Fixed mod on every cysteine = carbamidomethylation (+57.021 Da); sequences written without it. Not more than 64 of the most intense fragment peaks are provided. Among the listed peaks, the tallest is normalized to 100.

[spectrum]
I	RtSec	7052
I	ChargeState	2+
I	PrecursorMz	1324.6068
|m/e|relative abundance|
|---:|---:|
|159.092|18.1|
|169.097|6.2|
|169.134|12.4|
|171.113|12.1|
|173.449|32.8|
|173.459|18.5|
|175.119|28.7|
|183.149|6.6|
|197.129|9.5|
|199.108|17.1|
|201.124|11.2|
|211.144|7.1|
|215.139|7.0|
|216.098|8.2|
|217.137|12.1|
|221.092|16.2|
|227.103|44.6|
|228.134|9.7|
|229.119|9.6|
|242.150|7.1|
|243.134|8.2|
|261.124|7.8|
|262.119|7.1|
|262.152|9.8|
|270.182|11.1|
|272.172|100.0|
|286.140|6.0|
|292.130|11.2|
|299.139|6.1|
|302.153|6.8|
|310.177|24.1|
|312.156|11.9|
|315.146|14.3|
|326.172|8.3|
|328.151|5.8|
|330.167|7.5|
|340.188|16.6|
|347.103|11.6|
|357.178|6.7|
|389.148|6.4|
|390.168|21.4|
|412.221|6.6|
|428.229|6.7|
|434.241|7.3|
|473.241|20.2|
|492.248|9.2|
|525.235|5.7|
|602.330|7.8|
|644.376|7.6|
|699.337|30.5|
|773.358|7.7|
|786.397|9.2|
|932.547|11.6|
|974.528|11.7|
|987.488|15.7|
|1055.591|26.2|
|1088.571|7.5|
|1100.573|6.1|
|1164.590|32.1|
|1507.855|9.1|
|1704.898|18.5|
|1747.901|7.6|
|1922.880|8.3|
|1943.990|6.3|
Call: LMGFSYDWEREIASYTPEYYK
Assignment confidence: 0.60
Precursor neutral mass: 2647.199 Da
Assignments:
310.18,y2
473.24,y3
699.34,y5
302.15,b3
217.14,a2
159.09,imm. W

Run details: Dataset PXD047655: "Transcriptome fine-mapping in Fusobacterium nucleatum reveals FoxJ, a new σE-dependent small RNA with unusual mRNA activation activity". Sample origin: Fusobacterium nucleatum subsp. nucleatum ATCC 23726. Recorded for this sample: strain: ATCC 23726; material: cells; genome: NZ_CP028109.1. Digestion enzyme: trypsin. The instrument was Orbitrap Fusion, and the fragmentation method was HCD.